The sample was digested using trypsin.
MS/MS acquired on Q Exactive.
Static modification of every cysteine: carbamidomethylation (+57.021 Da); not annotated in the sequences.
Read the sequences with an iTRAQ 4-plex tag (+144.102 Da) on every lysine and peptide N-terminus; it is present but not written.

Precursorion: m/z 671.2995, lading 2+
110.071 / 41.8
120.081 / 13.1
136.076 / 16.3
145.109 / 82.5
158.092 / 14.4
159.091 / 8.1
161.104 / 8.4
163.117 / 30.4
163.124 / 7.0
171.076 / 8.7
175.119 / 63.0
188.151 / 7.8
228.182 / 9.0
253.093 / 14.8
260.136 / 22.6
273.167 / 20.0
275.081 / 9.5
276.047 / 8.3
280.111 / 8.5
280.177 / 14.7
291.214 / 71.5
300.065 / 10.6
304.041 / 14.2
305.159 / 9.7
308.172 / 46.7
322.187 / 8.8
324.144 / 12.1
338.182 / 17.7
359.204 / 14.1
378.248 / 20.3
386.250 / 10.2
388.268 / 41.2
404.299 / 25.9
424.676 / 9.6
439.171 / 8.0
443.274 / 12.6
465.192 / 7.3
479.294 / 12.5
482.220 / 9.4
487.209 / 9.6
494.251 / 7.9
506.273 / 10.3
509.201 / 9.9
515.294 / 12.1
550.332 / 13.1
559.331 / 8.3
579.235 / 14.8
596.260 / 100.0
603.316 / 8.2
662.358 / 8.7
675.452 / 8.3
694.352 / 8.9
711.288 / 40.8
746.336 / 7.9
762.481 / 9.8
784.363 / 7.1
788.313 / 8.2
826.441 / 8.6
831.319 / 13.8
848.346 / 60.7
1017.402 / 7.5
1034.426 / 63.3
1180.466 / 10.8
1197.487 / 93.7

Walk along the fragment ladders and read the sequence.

For the precursor at m/z 671.2995 in charge state 2+, the neutral mass is 1340.584 Da.

Starting from water plus a proton (19.018), the y series reads from the C-terminus:
y1 175.119: +156.101 = R
y2 322.187: +147.068 = F
y3 482.220: +160.033 = C(+57.02)
y4 596.260: +114.040 = N
y5 711.288: +115.028 = D
y6 848.346: +137.058 = H
y7 1034.426: +186.080 = W
The whole peptide (MH+) lies 307.17 above the last y ion, matching Y with the terminal +144.10

The b series goes from the N-terminus, and its starting value is a proton (1.007):
b1 308.172: +307.165 = Y with the terminal +144.10
b2 494.251: +186.079 = W
b4 746.336: +252.085 = a mass that would fit D + H

The matching sequence is YWHDNCFR, which has a calculated mass of 1340.584 Da.

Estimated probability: 0.99
Explained peaks: 175.12 is y1; 322.19 is y2; 482.22 is y3; 596.26 is y4; 711.29 is y5; 848.35 is y6; 424.68 is y6²⁺; 1034.43 is y7; 308.17 is b1; 494.25 is b2; 746.34 is b4; 158.09 is y1-NH3; 305.16 is y2-NH3; 465.19 is y3-NH3; 579.24 is y4-NH3; 831.32 is y6-NH3; 1017.40 is y7-NH3; 509.20 is y7-NH3²⁺; 280.18 is a1; 603.32 is a3; 253.09 is int. HD; 275.08 is int. NC; 324.14 is int. WH; 439.17 is int. WHD; 110.07 is imm(H); 120.08 is imm(F); 136.08 is imm(Y); 159.09 is imm(W); 145.11 is whole tag